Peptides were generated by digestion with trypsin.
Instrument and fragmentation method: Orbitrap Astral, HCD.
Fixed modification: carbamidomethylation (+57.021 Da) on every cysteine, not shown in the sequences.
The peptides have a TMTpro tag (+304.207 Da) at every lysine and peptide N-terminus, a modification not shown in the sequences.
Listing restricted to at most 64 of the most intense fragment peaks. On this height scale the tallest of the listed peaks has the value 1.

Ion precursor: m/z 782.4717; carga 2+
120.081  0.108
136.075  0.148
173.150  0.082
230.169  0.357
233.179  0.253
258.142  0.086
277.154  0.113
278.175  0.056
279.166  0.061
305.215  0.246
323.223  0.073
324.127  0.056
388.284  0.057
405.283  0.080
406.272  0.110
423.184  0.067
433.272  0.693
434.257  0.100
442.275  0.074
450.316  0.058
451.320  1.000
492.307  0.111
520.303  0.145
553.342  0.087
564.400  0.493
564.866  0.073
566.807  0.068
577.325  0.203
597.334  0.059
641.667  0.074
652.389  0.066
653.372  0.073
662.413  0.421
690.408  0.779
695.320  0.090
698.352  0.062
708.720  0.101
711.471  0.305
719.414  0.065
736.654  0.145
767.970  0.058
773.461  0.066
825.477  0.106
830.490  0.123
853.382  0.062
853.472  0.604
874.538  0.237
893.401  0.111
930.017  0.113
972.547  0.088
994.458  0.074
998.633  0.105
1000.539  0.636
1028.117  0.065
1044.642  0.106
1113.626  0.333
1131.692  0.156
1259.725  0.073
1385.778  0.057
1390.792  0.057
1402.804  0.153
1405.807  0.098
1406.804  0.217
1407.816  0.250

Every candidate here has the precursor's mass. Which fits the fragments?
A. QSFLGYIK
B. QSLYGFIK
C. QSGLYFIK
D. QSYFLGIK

Answer: C (QSGLYFIK).

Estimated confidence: almost certain, 99%
Annotation: F immonium at 120.081, Y immonium at 136.075, internal-SGL at 258.142, internal-LY at 277.154, intact tag at 305.215, a1 at 405.283, b1 at 433.272, y1 at 451.320, a2 at 492.307, b2 at 520.303, y2 at 564.400, b3 at 577.325, a4 at 662.413, b4 at 690.408, y3 at 711.471, parent-H2O(2+) at 773.461, a5 at 825.477, b5 at 853.472, y4 at 874.538, a6 at 972.547, b6 at 1000.539, y6 at 1044.642, b7 at 1113.626